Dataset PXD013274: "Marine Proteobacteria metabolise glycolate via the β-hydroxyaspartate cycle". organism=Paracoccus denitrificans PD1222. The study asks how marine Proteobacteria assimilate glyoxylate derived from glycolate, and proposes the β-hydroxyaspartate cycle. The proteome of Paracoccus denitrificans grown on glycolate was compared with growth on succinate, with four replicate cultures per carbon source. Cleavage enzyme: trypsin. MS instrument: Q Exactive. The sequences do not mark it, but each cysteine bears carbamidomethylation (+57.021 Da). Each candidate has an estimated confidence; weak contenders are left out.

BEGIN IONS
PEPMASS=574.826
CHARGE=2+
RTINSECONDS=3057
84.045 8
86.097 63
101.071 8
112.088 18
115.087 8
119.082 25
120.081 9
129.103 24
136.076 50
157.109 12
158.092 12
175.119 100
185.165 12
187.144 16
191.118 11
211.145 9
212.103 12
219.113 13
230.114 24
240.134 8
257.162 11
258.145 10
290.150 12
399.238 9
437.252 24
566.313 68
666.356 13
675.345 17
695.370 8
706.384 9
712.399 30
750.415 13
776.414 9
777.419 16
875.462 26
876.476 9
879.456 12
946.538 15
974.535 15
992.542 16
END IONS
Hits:
1. RLELAEYVR (very strong)
Theoretical neutral mass: 1147.6350 Da | Bonds covered: 6 of 8 | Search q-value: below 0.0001 | Protein: 2,3-dihydroxybenzoate-AMP ligase (Pden_2386, A1B4N1) | Location: 110-118
Peak identities:
175.119  y1
437.252  y3
750.415  y6
879.456  y7
992.542  y8
399.238  b3
712.399  b6
875.462  b7
974.535  b8
157.109  y1-H2O
158.092  y1-NH3
257.162  y2-NH3
695.370  b6-NH3
946.538  a8
566.313  p-NH3²⁺
84.045  immonium E-H2O
86.097  immonium L/I
112.088  immonium R-NH3
136.076  immonium Y